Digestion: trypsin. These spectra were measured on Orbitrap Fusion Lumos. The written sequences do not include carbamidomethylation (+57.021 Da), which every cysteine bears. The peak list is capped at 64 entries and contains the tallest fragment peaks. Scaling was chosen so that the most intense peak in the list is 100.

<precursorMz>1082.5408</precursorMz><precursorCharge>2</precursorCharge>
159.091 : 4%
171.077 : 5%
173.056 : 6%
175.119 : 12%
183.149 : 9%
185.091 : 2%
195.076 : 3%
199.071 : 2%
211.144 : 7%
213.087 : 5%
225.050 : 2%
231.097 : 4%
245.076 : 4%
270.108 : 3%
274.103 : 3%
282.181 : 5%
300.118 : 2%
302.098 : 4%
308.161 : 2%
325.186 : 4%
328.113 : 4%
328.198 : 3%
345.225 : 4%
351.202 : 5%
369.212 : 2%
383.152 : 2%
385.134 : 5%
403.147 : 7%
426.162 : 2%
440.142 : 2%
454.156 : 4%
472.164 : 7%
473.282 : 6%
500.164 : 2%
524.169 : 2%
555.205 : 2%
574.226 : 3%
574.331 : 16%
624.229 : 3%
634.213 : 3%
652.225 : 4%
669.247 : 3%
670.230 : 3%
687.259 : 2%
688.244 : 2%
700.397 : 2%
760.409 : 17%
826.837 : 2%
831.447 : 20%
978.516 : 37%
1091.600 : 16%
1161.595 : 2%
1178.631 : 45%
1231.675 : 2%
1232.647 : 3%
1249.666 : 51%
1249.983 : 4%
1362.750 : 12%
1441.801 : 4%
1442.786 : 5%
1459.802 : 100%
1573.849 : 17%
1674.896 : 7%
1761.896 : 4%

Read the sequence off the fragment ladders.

Charge 2+ and m/z 1082.5408 put the neutral mass of the precursor at 2163.067 Da.

y series (read from the C-terminus; start 19.018, water plus a proton):
y1 175.119: +156.101 = R
y3 345.225: +170.106 = possibly A + V, or G + L/I
y4 473.282: +128.057 = Q
y5 574.331: +101.049 = T
y6 760.409: +186.078 = W
y7 831.447: +71.038 = A
y8 978.516: +147.069 = F
y9 1091.600: +113.084 = L/I
y10 1178.631: +87.031 = S
y11 1249.666: +71.035 = A
y12 1362.750: +113.084 = L/I
y13 1459.802: +97.052 = P
y14 1573.849: +114.047 = N
y15 1674.896: +101.047 = T
Last y ion to MH+: 489.18 = a gap (residues unknown)

The b-ion series, read from the N-terminus, with a start of 1.007 (one proton):
b2 173.056: +172.049 = possibly D + G
b3 302.098: +129.042 = E
b4 403.147: +101.049 = T

Across the two ladders, b 403.147 to the complement of y 1674.896: 87.04 = S

Sequence with mass gaps: [gap 172.049]ETSTNPLASLFAWTQ[gap 170.106]R. Read L as L or I.

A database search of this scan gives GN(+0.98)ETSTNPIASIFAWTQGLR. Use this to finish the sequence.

GN(+0.98) accounts for the 172.049 gap (calc. 172.048).
GL accounts for the 170.106 gap (calc. 170.106).
Total: 2163.060 Da calculated, 2163.067 Da from the precursor.

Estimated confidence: 98%
Fragment ions:
159.091	imm. W
173.056	b2
175.119	y1
183.149	internal PI-CO
211.144	internal PI
213.087	internal ET-H2O
231.097	internal ET
245.076	internal N(+0.98)E
274.103	a3
282.181	internal PIA
302.098	b3
325.186	internal NPI
328.198	y3-NH3
345.225	y3
369.212	internal PIAS
385.134	b4-H2O
403.147	b4
472.164	b5-H2O
473.282	y4
574.331	y5
687.259	b7-H2O
688.244	b7-NH3
760.409	y6
831.447	y7
978.516	y8
1091.600	y9
1161.595	y10-NH3
1178.631	y10
1232.647	y11-NH3
1249.666	y11
1362.750	y12
1441.801	y13-H2O
1442.786	y13-NH3
1459.802	y13
1573.849	y14
1674.896	y15